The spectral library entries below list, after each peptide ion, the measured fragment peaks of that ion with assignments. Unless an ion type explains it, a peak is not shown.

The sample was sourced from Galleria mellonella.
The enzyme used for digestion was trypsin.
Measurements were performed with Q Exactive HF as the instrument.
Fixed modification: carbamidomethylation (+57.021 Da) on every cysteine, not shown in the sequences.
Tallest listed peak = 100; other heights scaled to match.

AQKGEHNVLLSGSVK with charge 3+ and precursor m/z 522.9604
<peaks>
200.103 <37> (b2)
201.124 <7> (LS internal)
214.083 <6> (SGS-H2O internal)
214.119 <5> (NV internal)
232.093 <8> (SGS internal)
246.182 <14> (y2)
252.110 <7> (HN internal)
306.120 <5> (GEH-H2O internal)
315.166 <5> (KGE internal)
324.131 <8> (GEH internal)
326.164 <17> (b6^2)
331.162 <4> (SGSV internal)
333.215 <8> (y3)
345.176 <7> (LSGS internal)
351.179 <4> (HNV internal)
374.672 <7> (b7-NH3^2)
383.186 <70> (b7^2)
390.236 <22> (y4)
432.720 <24> (b8^2)
438.174 <12> (GEHN internal)
452.225 <12> (KGEH internal)
459.261 <6> (y5-H2O)
477.268 <66> (y5)
489.266 <10> (b9^2)
527.307 <14> (y10^2)
572.344 <8> (y6-H2O)
590.352 <79> (y6)
611.830 <5> (y12-NH3^2)
620.338 <22> (y12^2)
623.328 <6> (a6)
633.306 <5> (b6-H2O)
651.323 <28> (b6)
675.381 <5> (y13-H2O^2)
675.881 <13> (y13-NH3^2)
684.387 <47> (y13^2)
703.436 <100> (y7)
739.911 <5> (y14-NH3^2)
765.364 <10> (b7)
802.505 <25> (y8)
864.431 <7> (b8)
916.549 <25> (y9)
977.516 <6> (b9)
1053.615 <6> (y10)
1239.679 <4> (y12)
</peaks>
Confidence: very strong

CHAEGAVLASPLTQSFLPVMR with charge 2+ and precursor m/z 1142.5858
<peaks>
270.103 <8> (a2)
284.197 <42> (AVL internal)
298.097 <100> (b2)
306.159 <6> (y2)
369.135 <47> (b3)
485.254 <7> (y4-NH3)
498.179 <37> (b4)
502.282 <33> (y4)
555.199 <15> (b5)
598.246 <16> (a6)
608.222 <6> (b6-H2O)
615.369 <10> (y5)
626.234 <69> (b6)
697.307 <16> (a7)
725.306 <67> (b7)
810.391 <10> (a8)
838.385 <35> (b8)
849.472 <11> (y7)
909.433 <24> (b9)
978.451 <9> (b10-H2O)
996.460 <21> (b10)
1078.582 <9> (y9)
1079.581 <9> (y9 isotope)
1288.706 <72> (y11)
1375.739 <58> (y12)
1446.790 <73> (y13)
1559.858 <70> (y14)
1658.942 <34> (y15)
1787.005 <30> (y17)
1916.034 <19> (y18)
1917.046 <29> (y18 isotope)
1987.076 <23> (y19)
1988.068 <33> (y19 isotope)
</peaks>
Confidence: very strong

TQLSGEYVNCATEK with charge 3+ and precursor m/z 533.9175
<peaks>
201.124 <5> (LS internal)
212.104 <4> (b2-H2O)
214.119 <5> (VN internal)
230.114 <39> (b2)
231.098 <3> (TE internal)
232.076 <3> (CA internal)
256.093 <3> (SGE-H2O internal)
258.145 <12> (y2-H2O)
274.104 <11> (SGE internal)
275.081 <16> (NC internal)
276.156 <9> (y2)
293.113 <3> (EY internal)
315.113 <4> (CAT-H2O internal)
333.124 <6> (CAT internal)
343.199 <10> (b3)
346.119 <11> (NCA internal)
350.136 <4> (GEY internal)
359.194 <6> (y3-H2O)
377.204 <26> (y3)
387.189 <8> (LSGE internal)
412.221 <4> (b4-H2O)
430.228 <9> (b4)
437.169 <5> (SGEY internal)
447.167 <7> (NCAT internal)
448.241 <20> (y4)
469.243 <5> (b5-H2O)
576.754 <4> (y10-H2O^2)
577.254 <4> (y10-H2O^2 isotope)
585.757 <4> (y10^2)
588.302 <5> (a6)
598.284 <15> (b6-H2O)
608.273 <33> (y5)
616.295 <23> (b6)
704.306 <7> (y6-H2O)
705.290 <24> (y6-NH3)
722.315 <100> (y6)
751.361 <4> (a7)
761.348 <11> (b7-H2O)
779.359 <11> (b7)
804.353 <8> (y7-NH3)
821.382 <22> (y7)
984.454 <5> (y8)
</peaks>
Confidence: very strong